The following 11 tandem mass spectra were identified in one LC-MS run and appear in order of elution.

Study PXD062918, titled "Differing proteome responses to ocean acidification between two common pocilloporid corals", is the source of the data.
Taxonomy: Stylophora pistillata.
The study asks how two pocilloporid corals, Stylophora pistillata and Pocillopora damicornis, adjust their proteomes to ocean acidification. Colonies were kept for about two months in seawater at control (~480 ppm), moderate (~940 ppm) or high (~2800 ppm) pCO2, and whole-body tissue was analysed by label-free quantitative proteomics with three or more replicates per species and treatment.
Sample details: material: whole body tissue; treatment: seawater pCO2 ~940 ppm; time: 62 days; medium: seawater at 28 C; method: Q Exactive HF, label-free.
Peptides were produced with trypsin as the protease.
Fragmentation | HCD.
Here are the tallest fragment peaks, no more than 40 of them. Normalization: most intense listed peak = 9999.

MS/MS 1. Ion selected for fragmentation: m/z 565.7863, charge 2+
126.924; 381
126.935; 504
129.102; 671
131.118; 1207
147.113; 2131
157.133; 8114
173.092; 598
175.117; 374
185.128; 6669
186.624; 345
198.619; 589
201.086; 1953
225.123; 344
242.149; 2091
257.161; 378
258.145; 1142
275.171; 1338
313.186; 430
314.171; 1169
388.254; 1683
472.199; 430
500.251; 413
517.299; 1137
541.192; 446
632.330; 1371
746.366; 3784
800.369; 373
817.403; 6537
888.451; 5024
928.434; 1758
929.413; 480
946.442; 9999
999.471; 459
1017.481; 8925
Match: IAEANDELQK 99%
Calculated monoisotopic mass: 1129.5615 Da
Taxon: Stylophora pistillata
Stretches of unproven order: none
Peak identities: 946.442 is y(8), 1017.481 is y(9), 157.133 is a(2), 185.128 is b(2), 817.403 is y(7), 746.366 is y(6), 147.113 is y(1), 242.149 is internal LQ, 201.086 is internal AE, 928.434 is y(8)-H2O, 388.254 is y(3), 632.330 is y(5), 275.171 is y(2), 314.171 is b(3), 258.145 is y(2)-NH3, 517.299 is y(4), 129.102 is y(1)-H2O, 173.092 is internal AE-CO, 929.413 is y(8)-NH3, 999.471 is y(9)-H2O, 257.161 is y(2)-H2O, 800.369 is y(7)-NH3

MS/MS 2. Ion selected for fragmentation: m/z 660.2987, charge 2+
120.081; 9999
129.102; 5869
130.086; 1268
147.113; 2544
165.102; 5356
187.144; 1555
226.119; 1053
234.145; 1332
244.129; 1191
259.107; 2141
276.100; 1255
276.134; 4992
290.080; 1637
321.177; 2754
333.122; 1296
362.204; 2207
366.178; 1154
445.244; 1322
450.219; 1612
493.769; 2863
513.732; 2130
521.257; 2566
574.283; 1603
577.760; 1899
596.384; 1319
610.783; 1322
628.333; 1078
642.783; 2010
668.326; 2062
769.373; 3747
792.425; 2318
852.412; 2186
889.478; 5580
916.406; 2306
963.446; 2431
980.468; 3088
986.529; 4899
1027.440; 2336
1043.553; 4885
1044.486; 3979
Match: FQQM[+15.9949]TFAESSK 99%
Calculated monoisotopic mass: 1318.5864 Da
Stretches of unproven order: F1-Q2
Peak identities: 120.081 is F immonium, 129.102 is y(1)-H2O, 276.134 is b(2), 769.373 is y(7), 980.468 is y(9)-CH4SO, 321.177 is y(3), 521.257 is y(5), 147.113 is y(1), 1027.440 is y(9)-NH3, 916.406 is y(8), 852.412 is y(8)-CH4SO, 259.107 is b(2)-NH3, 513.732 is y(9)-H2O++, 668.326 is y(6), 577.760 is y(10)-H2O++, 450.219 is y(4), 234.145 is y(2), 130.086 is y(1)-NH3, 276.100 is internal QM[+15.9949]

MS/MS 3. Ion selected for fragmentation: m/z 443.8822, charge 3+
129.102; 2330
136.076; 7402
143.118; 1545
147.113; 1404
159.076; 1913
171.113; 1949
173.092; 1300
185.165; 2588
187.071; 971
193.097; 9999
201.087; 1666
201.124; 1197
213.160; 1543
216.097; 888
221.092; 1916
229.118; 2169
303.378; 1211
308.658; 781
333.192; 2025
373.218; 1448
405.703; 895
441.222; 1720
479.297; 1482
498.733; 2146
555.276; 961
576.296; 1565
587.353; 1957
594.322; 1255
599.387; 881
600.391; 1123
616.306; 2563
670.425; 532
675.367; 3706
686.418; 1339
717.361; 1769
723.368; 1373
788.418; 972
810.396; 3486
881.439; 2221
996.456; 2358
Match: GYIDASEDGFKK 99%
Calculated monoisotopic mass: 1328.6248 Da
Taxon: Stylophora pistillata
Stretches of unproven order: G1-Y2, G9-K11
Peak identities: 193.097 is a(2), 136.076 is Y immonium, 810.396 is y(7), 996.456 is y(9), 129.102 is y(1)-H2O, 881.439 is y(8), 229.118 is internal ID, 498.733 is y(9)++, 333.192 is internal GFK, 221.092 is b(2), 159.076 is internal AS, 441.222 is y(8)++, 479.297 is y(4), 147.113 is y(1), 723.368 is y(6), 594.322 is y(5), 201.124 is internal ID-CO, 187.071 is internal DA, 555.276 is y(10)++, 405.703 is y(7)++

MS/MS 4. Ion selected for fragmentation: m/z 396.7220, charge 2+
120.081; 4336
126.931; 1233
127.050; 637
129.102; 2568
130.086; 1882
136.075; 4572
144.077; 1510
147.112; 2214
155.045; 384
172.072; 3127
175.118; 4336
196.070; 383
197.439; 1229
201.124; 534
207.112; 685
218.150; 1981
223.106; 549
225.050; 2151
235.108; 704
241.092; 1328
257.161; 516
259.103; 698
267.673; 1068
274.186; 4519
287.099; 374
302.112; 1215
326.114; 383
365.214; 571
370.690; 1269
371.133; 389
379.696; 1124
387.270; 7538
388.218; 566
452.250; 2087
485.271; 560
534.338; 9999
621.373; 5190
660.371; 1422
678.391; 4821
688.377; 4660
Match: NGSFLVR 99%
Calculated monoisotopic mass: 791.4290 Da
Stretches of unproven order: none
Peak identities: 534.338 is y(4), 387.270 is y(3), 621.373 is y(5), 678.391 is y(6), 274.186 is y(2), 120.081 is F immonium, 175.118 is y(1), 172.072 is b(2), 144.077 is a(2), 241.092 is b(3)-H2O, 267.673 is y(4)++, 235.108 is internal SF, 259.103 is b(3), 207.112 is internal SF-CO, 257.161 is y(2)-NH3, 155.045 is b(2)-NH3

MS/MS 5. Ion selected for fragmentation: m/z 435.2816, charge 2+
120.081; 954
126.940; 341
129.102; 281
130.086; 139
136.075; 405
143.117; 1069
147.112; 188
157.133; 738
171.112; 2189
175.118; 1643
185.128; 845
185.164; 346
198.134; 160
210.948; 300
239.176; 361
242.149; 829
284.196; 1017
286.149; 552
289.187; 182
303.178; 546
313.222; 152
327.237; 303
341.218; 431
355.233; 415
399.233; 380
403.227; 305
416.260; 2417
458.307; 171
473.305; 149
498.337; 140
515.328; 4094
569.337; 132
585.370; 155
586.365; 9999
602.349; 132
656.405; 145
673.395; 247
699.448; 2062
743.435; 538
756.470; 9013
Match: IGIAVIQR 99%
Calculated monoisotopic mass: 868.5494 Da
Taxon: Stylophora pistillata
Stretches of unproven order: none
Peak identities: 586.365 is y(5), 756.470 is y(7), 515.328 is y(4), 416.260 is y(3), 171.112 is b(2), 699.448 is y(6), 175.118 is y(1), 143.117 is a(2), 284.196 is b(3), 185.128 is internal IA, 242.149 is internal IQ, 157.133 is internal IA-CO, 286.149 is y(2)-NH3, 303.178 is y(2), 341.218 is internal VIQ, 355.233 is b(4), 399.233 is y(3)-NH3, 327.237 is a(4), 569.337 is y(5)-NH3

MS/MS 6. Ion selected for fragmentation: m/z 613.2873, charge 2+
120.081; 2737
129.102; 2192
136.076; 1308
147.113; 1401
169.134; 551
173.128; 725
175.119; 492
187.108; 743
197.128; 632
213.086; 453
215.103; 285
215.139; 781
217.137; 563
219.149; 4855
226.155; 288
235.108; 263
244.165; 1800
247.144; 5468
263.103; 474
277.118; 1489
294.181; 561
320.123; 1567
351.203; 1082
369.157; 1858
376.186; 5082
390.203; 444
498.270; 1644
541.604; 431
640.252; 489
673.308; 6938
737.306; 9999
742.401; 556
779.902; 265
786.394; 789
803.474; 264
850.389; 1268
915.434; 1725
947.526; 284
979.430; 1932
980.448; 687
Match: VFEIPGM[+15.9949]TC[+57.0215]R 98%
Calculated monoisotopic mass: 1224.5631 Da
Taxon: Stylophora pistillata
Stretches of unproven order: V1-F2, G6-C9
Peak identities: 737.306 is y(6), 673.308 is y(6)-CH4SO, 247.144 is b(2), 376.186 is b(3), 219.149 is a(2), 120.081 is F immonium, 979.430 is y(8), 369.157 is y(6)++, 915.434 is y(8)-CH4SO, 277.118 is internal FE, 850.389 is y(7), 786.394 is y(7)-CH4SO, 175.119 is y(1), 640.252 is y(5), 390.203 is internal FEI

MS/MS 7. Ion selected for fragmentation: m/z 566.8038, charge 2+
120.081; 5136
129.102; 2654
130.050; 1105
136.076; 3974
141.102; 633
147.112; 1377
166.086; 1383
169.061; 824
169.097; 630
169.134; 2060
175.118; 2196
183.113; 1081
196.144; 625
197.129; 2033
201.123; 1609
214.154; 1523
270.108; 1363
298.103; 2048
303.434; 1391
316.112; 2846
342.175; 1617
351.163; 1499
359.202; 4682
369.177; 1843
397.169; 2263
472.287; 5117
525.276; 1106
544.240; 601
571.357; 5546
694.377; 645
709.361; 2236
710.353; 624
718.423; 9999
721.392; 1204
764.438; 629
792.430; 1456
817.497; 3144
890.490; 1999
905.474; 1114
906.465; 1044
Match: EGEVFVLPSR 99%
Calculated monoisotopic mass: 1131.5924 Da
Taxon: Stylophora pistillata
Stretches of unproven order: E1-E3, P8-S9
Peak identities: 718.423 is y(6), 571.357 is y(5), 120.081 is F immonium, 472.287 is y(4), 359.202 is y(3), 817.497 is y(7), 316.112 is b(3), 397.169 is b(4)-H2O, 175.118 is y(1), 298.103 is b(3)-H2O, 342.175 is y(3)-NH3, 169.061 is b(2)-H2O, 544.240 is b(5)-H2O

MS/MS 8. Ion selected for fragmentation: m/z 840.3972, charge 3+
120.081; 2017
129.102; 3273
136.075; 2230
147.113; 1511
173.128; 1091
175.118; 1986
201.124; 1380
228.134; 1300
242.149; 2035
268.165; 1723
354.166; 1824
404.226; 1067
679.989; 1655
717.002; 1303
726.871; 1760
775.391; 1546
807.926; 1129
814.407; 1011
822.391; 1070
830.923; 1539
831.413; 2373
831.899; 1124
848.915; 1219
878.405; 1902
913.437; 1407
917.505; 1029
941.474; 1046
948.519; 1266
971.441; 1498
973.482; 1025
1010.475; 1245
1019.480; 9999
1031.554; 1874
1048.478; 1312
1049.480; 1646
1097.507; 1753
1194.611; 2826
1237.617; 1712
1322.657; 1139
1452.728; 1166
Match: [-17.0265]-QELQPDEFPDRSEVKNFDQSK 90%
Calculated monoisotopic mass: 2518.1612 Da
Taxon: Stylophora pistillata
Stretches of unproven order: Q1-L3, P5-D6, D10-S20
Peak identities: 1019.480 is y(17)++, 129.102 is y(1)-H2O, 120.081 is F immonium, 354.166 is b(3), 726.871 is y(12)++, 775.391 is y(13)++, 147.113 is y(1), 913.437 is y(15)++, 1010.475 is y(17)-H2O++, 848.915 is y(14)++, 1452.728 is y(12)

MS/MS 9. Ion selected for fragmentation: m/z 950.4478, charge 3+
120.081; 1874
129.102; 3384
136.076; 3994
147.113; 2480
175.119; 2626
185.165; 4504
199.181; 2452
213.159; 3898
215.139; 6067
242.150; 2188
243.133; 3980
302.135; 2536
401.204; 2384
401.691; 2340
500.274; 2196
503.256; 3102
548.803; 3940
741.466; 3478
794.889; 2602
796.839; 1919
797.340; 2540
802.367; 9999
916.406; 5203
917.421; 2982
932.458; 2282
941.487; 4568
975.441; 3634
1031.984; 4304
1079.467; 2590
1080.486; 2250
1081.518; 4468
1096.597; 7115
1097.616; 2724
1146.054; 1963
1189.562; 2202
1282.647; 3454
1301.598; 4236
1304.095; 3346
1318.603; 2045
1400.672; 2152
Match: LENDSEVLC[+57.0215]SEYQGEPEEPIIRDK 90%
Calculated monoisotopic mass: 2848.3073 Da
Taxon: Stylophora pistillata
Stretches of unproven order: L1-E2, N3-D4, C9-Q13, G14-E15, P19-D23
Peak identities: 1096.597 is y(9), 215.139 is a(2), 185.165 is internal VL-CO, 1081.518 is y(18)++, 1031.984 is y(17)++, 136.076 is Y immonium, 243.133 is b(2), 548.803 is y(9)++, 213.159 is internal VL, 975.441 is y(16)++, 741.466 is y(6), 1282.647 is y(11), 129.102 is y(1)-H2O, 1304.095 is y(22)++, 147.113 is y(1), 1189.562 is y(20)++, 500.274 is y(8)++, 1146.054 is y(19)++

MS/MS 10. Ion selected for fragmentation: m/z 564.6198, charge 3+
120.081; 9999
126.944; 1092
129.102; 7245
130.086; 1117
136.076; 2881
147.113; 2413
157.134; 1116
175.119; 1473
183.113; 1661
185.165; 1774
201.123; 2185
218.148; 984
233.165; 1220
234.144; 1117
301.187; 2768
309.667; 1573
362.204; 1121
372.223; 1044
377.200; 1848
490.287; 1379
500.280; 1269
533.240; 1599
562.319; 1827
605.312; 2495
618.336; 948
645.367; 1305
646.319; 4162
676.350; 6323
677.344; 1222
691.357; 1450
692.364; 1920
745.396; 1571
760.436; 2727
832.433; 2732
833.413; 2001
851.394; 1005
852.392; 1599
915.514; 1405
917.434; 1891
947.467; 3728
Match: AKADM[+15.9949]IVDGVADLTEK 99%
Calculated monoisotopic mass: 1690.8448 Da
Taxon: Stylophora pistillata
Stretches of unproven order: A1-M5, T14-E15
Peak identities: 129.102 is y(1)-H2O, 676.350 is y(6), 646.319 is b(6), 947.467 is y(9), 832.433 is y(8), 605.312 is y(5), 147.113 is y(1), 917.434 is b(9), 377.200 is y(3), 183.113 is b(2)-NH3, 533.240 is b(5), 745.396 is b(7), 490.287 is y(4), 130.086 is y(1)-NH3

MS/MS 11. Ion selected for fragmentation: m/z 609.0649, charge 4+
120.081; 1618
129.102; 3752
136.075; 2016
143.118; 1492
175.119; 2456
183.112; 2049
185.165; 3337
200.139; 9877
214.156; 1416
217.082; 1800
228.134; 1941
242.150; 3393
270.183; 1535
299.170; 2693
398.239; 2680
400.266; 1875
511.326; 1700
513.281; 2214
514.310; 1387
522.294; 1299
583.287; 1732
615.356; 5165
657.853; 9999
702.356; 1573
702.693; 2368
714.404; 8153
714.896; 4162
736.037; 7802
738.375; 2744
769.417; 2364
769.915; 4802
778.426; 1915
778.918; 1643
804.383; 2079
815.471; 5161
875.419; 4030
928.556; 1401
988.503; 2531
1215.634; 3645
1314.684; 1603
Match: NLTDEEKKPYNILAQEDKER 90%
Calculated monoisotopic mass: 2432.2183 Da
Taxon: Stylophora pistillata
Stretches of unproven order: N1-L2, D4-K8, P9-Y10, N11-I12, Q15-E19
Peak identities: 200.139 is a(2), 736.037 is y(18)+++, 875.419 is y(7), 1215.634 is y(10), 738.375 is y(12)++, 988.503 is y(8), 175.119 is y(1), 702.693 is y(17)+++ M+1, 804.383 is y(6), 136.075 is Y immonium, 228.134 is b(2), 702.356 is y(17)+++
Looks chimeric with: VGIQIVGDDLTVTNPKR (3+, m/z 609.01): 270.183 is b(3), 398.239 is b(4), 400.266 is y(3), 511.326 is b(5), 514.310 is y(4), 615.356 is y(5), 815.471 is y(7), 928.556 is y(8)